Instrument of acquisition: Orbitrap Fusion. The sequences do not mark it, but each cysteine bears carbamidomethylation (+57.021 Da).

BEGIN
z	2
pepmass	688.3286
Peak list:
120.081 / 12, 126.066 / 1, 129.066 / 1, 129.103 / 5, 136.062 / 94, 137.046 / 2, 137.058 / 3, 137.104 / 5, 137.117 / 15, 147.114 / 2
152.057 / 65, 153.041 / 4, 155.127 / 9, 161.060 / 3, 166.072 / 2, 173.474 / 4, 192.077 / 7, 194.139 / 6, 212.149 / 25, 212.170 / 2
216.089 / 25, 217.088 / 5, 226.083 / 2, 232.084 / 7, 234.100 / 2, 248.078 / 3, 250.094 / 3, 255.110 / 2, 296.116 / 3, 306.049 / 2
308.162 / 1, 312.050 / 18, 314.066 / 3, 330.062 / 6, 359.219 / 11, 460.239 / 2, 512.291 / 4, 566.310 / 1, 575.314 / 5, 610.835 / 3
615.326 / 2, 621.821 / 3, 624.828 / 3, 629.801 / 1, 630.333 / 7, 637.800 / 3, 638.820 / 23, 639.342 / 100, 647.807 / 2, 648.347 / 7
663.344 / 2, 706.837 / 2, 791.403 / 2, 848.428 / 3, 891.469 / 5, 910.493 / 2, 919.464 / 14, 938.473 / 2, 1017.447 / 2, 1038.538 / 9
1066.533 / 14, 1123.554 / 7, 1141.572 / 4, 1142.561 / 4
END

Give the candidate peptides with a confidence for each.
- GAGS[Phospho]IR[Label:13C(6)15N(4)]EAGGAFGK[Label:13C(6)15N(2)] | 99%

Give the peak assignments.
120.081 is imm. F | 129.066 is b2 | 137.117 is y1-18 | 155.127 is y1 | 194.139 is y2-18 | 212.149 is y2 | 255.110 is b4-98 | 359.219 is y3 | 460.239 is b11-98(2+) | 512.291 is y10(2+) | 575.314 is y12-98(2+) | 610.835 is y13-98(2+) | 615.326 is y7 | 639.342 is p-98(2+) | 663.344 is b7-98 | 791.403 is b9-98 | 848.428 is b10-98 | 910.493 is y9 | 919.464 is b11-98 | 1017.447 is b11 | 1066.533 is b12-98 | 1123.554 is b13-98

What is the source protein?
ATPase inhibitor, mitochondrial (ATP5IF1, Q9UII2), residues 36 to 49.

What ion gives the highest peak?
Ion p-98(2+) is the peak at m/z 639.342: the whole peptide after loss of phosphoric acid.

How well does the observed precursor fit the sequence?
m/z calculated: 688.3279. Resulting error: +1.1 ppm.